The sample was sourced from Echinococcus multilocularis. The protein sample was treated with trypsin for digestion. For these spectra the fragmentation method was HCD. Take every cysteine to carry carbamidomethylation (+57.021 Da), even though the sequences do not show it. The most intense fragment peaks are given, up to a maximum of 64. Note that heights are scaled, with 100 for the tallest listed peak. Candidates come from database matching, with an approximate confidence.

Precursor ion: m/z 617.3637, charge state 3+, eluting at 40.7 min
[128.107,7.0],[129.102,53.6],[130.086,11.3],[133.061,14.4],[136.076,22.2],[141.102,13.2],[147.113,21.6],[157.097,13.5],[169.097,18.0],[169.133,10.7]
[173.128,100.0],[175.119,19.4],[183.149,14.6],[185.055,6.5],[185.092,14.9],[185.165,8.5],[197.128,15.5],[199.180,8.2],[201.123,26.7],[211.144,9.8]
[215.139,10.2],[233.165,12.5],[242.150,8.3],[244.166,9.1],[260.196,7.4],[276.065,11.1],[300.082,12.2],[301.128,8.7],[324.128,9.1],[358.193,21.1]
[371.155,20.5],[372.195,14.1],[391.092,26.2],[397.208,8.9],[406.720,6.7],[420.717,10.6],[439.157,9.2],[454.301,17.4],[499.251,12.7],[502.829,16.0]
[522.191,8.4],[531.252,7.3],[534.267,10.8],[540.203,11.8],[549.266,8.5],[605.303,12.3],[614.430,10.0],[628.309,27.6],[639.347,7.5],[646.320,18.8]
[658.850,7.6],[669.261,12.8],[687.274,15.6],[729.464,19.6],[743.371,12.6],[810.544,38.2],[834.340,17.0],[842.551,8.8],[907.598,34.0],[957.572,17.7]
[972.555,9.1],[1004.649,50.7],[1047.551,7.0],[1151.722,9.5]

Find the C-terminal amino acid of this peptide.
K, lysine.

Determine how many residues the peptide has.
Number of residues: 17.

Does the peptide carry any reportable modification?
Modifications to report: none.

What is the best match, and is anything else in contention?
TVPSGEKFPPPVLQLLK
Match confidence: 99%

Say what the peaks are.
* 129.102 = y1-H2O+
* 130.086 = y1-NH3+
* 147.113 = y1+
* 173.128 = a2+
* 201.123 = b2+
* 260.196 = y2+
* 371.155 = internal PSGE
* 454.301 = y8++
* 499.251 = internal PSGEK
* 502.829 = y9++
* 646.320 = internal PSGEKF
* 810.544 = y7+
* 907.598 = y8+
* 1004.649 = y9+
* 1151.722 = y10+